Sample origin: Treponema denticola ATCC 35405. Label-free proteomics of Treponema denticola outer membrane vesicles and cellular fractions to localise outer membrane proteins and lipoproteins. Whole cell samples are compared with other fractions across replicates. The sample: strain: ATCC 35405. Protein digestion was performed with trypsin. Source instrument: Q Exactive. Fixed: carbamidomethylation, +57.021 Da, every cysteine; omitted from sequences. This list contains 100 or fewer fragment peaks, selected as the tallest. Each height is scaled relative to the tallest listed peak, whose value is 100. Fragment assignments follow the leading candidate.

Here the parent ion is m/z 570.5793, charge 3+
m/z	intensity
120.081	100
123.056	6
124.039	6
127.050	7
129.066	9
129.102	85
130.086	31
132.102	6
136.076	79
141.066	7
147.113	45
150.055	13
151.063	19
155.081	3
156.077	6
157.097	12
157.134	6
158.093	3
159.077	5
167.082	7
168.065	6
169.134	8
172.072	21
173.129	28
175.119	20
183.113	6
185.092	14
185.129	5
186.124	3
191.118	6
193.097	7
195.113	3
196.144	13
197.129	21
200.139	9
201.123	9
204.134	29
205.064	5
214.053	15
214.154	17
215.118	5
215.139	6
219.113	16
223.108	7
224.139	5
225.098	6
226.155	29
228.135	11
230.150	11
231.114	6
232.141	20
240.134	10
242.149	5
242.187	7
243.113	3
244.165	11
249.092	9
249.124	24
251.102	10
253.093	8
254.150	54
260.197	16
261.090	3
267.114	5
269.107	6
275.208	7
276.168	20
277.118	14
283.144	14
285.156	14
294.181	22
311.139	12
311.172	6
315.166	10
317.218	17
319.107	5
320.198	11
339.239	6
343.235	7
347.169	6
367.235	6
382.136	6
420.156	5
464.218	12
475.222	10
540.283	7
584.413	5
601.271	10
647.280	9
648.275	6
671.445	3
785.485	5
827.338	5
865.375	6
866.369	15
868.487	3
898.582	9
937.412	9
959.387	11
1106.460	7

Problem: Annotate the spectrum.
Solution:
mz,ion
147.113,y1 +K
204.134,y2 +G
464.218,y4 +ME
601.271,y5 +H
959.387,y8 +NED
1106.460,y9 +F
249.092,b2 +TM(+15.99)
420.156,b4 +GN
865.375,b8
129.102,y1-H2O
130.086,y1-NH3
186.124,y2-H2O
315.166,y3-H2O
827.338,y7-H2O
185.092,b2-CH4SO
285.156,internal-GNL
319.107,internal-M(+15.99)GN
382.136,internal-EDH
120.081,imm(F)

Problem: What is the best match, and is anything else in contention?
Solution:
- TM(+15.99)GNLAFNEDHMEGK, almost certain, 99%

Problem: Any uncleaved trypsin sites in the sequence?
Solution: No, none.

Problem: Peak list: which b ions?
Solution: b2, b4 and b8.